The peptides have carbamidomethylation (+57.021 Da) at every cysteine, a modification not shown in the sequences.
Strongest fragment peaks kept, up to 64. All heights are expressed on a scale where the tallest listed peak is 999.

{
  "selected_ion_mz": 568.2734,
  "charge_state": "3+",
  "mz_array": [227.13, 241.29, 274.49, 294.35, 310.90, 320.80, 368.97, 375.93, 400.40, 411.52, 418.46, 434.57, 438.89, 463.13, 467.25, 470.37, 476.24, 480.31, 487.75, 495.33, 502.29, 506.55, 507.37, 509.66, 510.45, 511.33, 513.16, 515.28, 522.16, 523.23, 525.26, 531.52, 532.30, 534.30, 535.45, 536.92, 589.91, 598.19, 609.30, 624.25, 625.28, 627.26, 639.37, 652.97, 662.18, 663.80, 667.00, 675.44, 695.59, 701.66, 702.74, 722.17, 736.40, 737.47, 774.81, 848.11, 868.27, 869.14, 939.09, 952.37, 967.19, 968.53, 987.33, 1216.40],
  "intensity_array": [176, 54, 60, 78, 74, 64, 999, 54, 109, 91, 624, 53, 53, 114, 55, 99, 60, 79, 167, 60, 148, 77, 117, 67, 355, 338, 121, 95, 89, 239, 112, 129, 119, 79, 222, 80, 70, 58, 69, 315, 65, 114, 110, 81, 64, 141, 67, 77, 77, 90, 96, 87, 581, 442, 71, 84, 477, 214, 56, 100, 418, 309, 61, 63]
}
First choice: HEDLEEDVPEVHVR
Confidence: 99%
Modifications: none
Formula: C72H111N21O27
Error: +1.5 ppm
Matched intensity: 39%
Backbone bonds with an ion: 5 of 13
From protein: Protein arginine N-methyltransferase HSL7 (HSL7, P38274)
Precursor neutral mass: 1701.798 Da
Stretches of unproven order: H1-L4, E6-D7, E10-R14
Annotation: 368.97 = y6++, 418.46 = y7++, 434.57 = b7++, 495.33 = b4+, 510.45 = y4+ or b13+++, 624.25 = b5+, 625.28 = b5+ M+1, 639.37 = y5+, 736.40 = y6+, 868.27 = b7+, 869.14 = b7+ M+1

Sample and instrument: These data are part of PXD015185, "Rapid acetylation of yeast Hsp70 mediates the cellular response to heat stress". Biological source: Saccharomyces cerevisiae. Protease: trypsin. Fragment tolerance: 0.5 m/z.